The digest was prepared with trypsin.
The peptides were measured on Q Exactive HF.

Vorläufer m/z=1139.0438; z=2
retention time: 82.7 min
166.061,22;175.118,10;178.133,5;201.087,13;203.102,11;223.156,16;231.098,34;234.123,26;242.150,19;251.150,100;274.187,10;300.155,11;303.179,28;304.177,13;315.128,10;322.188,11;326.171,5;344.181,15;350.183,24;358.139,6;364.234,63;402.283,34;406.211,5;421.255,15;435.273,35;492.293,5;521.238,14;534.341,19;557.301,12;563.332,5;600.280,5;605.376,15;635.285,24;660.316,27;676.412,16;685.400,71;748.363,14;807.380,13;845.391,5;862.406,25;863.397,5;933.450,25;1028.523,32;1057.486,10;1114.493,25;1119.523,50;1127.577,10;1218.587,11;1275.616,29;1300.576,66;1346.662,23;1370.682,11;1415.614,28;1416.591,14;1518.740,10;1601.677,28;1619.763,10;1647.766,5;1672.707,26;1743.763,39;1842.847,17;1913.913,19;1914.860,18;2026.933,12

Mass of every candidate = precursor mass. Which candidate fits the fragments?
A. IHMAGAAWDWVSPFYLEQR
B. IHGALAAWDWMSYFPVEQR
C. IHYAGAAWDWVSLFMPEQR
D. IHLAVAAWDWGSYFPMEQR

D, that is, IHLAVAAWDWGSYFPMEQR. Matches among the b and y ions: 4 for A, 6 for B, 6 for C and 19 for D.

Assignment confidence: very likely
Assignments:
175.12: y1+
303.18: y2+
660.32: y5+
807.38: y6+
1057.49: y8+
1114.49: y9+
1300.58: y10+
1415.61: y11+
1601.68: y12+
1672.71: y13+
1743.76: y14+
1842.85: y15+
2026.93: y17+
251.15: b2+
364.23: b3+
435.27: b4+
534.34: b5+
605.38: b6+
676.41: b7+
223.16: a2+
242.15: AVA internal
322.19: HLA internal
421.26: HLAV internal